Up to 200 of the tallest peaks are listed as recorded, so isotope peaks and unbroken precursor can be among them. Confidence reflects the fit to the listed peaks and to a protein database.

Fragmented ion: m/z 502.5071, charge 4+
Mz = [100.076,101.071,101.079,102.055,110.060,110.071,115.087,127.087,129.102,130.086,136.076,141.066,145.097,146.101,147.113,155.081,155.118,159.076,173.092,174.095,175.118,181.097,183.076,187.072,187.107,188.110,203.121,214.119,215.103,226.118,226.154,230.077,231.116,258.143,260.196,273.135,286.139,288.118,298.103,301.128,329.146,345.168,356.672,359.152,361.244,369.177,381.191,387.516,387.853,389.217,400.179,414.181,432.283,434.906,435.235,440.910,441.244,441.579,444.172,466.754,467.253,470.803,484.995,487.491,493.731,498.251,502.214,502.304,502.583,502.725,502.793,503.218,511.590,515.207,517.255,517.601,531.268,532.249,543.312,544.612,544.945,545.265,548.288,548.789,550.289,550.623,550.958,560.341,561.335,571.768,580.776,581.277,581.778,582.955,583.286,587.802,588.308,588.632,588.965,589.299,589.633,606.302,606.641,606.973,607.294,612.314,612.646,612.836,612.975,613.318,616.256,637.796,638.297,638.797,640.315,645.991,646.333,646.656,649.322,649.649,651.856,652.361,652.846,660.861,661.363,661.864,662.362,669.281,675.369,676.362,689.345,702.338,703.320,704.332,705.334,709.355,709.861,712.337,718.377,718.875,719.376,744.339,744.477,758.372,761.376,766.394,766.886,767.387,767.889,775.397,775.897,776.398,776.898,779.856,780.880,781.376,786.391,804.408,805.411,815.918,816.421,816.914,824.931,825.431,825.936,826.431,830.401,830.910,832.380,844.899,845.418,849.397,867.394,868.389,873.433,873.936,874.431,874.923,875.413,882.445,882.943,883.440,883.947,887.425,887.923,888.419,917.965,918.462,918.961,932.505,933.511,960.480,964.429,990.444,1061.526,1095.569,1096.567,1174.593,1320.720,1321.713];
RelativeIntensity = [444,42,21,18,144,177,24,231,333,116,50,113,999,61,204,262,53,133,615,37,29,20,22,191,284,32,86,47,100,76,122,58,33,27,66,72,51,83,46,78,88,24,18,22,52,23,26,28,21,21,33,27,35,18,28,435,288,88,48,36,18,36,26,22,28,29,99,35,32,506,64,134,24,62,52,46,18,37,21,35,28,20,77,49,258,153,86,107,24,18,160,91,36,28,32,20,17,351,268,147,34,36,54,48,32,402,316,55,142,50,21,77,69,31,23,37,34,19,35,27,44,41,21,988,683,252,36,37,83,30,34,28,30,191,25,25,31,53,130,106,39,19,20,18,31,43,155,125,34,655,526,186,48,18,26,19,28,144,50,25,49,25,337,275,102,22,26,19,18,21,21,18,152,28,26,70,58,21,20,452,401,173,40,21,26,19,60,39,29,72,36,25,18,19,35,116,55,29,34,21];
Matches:
* ATADVNDPKYKEDQATLK | 99%
Modifications: none | Molecular formula: C86H139N23O32 | Monoisotopic mass: 2005.9956 Da | Explained intensity: 73% | Backbone bonds with an ion: 16 of 17 | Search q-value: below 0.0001 | Measured neutral mass: 2005.999 Da
Fragment ions: 147.113 y1 | 260.196 y2 | 361.244 y3 | 432.283 y4 | 560.341 y5 | 675.369 y6 | 804.408 y7 | 932.505 y8 | 466.754 y8^2+ | 1095.569 y9 | 548.288 y9^2+ | 1320.720 y11 | 660.861 y11^2+ | 440.910 y11^3+ | 718.377 y12^2+ | 775.397 y13^2+ | 824.931 y14^2+ | 550.289 y14^3+ | 882.445 y15^2+ | 588.632 y15^3+ | 917.965 y16^2+ | 612.314 y16^3+ | 645.991 y17^3+ | 173.092 b2 | 359.152 b4 | 129.102 y1-H2O | 130.086 y1-NH3 | 543.312 y5-NH3 | 651.856 y11-H2O^2+ | 709.861 y12-NH3^2+ | 766.394 y13-H2O^2+ | 766.886 y13-NH3^2+ | 815.918 y14-H2O^2+ | 816.421 y14-NH3^2+ | 873.433 y15-H2O^2+ | 873.936 y15-NH3^2+ | 155.081 b2-H2O | 226.118 b3-H2O | 669.281 b7-H2O | 779.856 b14-NH3^2+ | 145.097 a2 | 498.251 p-NH3^4+ | 159.076 int(AD-CO) | 187.072 int(AD) | 187.107 int(DV-CO) | 214.119 int(VN) | 215.103 int(DV) | 226.154 int(PK) | 230.077 int(ND) | 258.143 int(KE) | 286.139 int(ADV) | 288.118 int(TAD) | 329.146 int(DVN) | 389.217 int(PKY) | 444.172 int(DVND) | 101.071 Imm-Q | 102.055 Imm-E | 136.076 Imm-Y | 146.101 a2 13C | 174.095 b2 13C | 188.110 int(DV-CO) 13C | 441.244 y11^3+ 13C | 441.579 y11^3+ 13C2 | 467.253 y8^2+ 13C | 548.789 y9^2+ 13C | 550.623 y14^3+ 13C | 550.958 y14^3+ 13C2 | 588.965 y15^3+ 13C | 589.299 y15^3+ 13C2 | 589.633 y15^3+ 13C3 | 612.646 y16^3+ 13C | 612.975 y16^3+ 13C2 | 652.361 y11-H2O^2+ 13C | 661.363 y11^2+ 13C | 661.864 y11^2+ 13C2 | 662.362 y11^2+ 13C3 | 718.875 y12^2+ 13C | 719.376 y12^2+ 13C2 | 767.387 y13-NH3^2+ 13C | 767.889 y13-NH3^2+ 13C2 | 775.897 y13^2+ 13C | 776.398 y13^2+ 13C2 | 776.898 y13^2+ 13C3 | 805.411 y7 13C | 825.431 y14^2+ 13C | 825.936 y14^2+ 13C2 | 826.431 y14^2+ 13C3 | 874.431 y15-NH3^2+ 13C | 882.943 y15^2+ 13C | 883.440 y15^2+ 13C2 | 883.947 y15^2+ 13C3 | 918.462 y16^2+ 13C | 918.961 y16^2+ 13C2 | 933.511 y8 13C | 1096.567 y9 13C | 1321.713 y11 13C

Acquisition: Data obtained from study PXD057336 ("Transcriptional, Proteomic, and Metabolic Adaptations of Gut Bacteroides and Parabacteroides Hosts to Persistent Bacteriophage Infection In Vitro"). Protein digestion was performed with trypsin. Instrument: Orbitrap Exploris 480; fragmentation: HCD.